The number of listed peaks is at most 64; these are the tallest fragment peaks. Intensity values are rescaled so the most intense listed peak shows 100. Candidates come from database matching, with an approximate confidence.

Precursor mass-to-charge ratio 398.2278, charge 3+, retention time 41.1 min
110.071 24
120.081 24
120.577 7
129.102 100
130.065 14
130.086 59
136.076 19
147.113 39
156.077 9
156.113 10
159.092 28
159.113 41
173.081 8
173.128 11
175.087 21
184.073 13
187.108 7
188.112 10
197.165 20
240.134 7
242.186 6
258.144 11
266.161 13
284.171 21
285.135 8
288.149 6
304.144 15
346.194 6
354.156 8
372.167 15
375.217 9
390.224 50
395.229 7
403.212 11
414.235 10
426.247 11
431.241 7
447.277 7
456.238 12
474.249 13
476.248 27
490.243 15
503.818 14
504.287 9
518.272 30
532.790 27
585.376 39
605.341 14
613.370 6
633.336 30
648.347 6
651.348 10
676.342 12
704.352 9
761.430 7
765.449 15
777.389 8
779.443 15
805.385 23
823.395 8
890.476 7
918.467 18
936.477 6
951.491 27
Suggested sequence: KIGDFRSLEK
Estimated confidence: 0.90
Runners-up: -
Modified residues: none
Mass error: +0.3 ppm
Bond coverage: 4 of 9
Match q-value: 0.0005
Source protein: Apoptosis-inducing factor 1, mitochondrial (AIFM1, O95831)
Location: 286-295
Species: Homo sapiens
Fragment annotation:
mz,ion
129.102,y1-18
130.086,y1-17
390.224,y6^2
147.113,y1
532.790,y9^2
951.491,y8
476.248,y8^2
120.081,Imm-F
779.443,y6
258.144,y2-18
414.235,b4
761.430,y6-18
242.186,b2
Apparently also in the isolation window: RM[Oxidation]VSWSFHK (3+, m/z 398.53): y2 284.171, b2 304.144, b3 403.212, y3 431.241, b4 490.243, y4 518.272, y5 704.352

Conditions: Species of origin: Homo sapiens. Sample conditions: extract: HLA-I bound peptides (immunoprecipitation). No protease was used to prepare these peptides. The instrument in this experiment was Orbitrap Fusion Lumos; ions were fragmented by HCD.